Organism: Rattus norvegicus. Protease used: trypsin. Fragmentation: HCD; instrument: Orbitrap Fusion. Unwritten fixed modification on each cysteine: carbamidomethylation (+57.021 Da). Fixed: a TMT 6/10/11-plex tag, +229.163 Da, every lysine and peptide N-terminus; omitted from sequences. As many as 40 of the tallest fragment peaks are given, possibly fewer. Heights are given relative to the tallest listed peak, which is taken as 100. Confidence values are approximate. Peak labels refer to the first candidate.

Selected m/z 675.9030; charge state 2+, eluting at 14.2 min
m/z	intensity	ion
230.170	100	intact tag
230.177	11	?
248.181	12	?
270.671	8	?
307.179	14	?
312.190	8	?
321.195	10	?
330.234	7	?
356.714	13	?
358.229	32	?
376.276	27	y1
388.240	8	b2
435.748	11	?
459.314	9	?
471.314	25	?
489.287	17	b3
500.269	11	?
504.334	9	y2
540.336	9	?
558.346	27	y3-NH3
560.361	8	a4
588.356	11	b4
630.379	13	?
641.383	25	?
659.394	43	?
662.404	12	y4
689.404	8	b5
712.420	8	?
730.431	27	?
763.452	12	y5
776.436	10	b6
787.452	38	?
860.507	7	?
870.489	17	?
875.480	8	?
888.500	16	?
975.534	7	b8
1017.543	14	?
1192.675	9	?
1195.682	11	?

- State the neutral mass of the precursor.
  The expression (m/z − 1.00728) × 2 evaluates to 1349.791 Da.

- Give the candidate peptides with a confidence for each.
  GTTVTSAQK
ID confidence: high
Lower-ranked matches: n/a

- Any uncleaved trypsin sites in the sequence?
  Zero.

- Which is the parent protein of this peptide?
  KAT8 regulatory NSL complex subunit 3 (Kansl3, Q3KR73), residues 545 to 553.

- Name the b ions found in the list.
  b2, b3, b4, b5, b6 and b8.

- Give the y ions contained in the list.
  y1, y2, y4 and y5.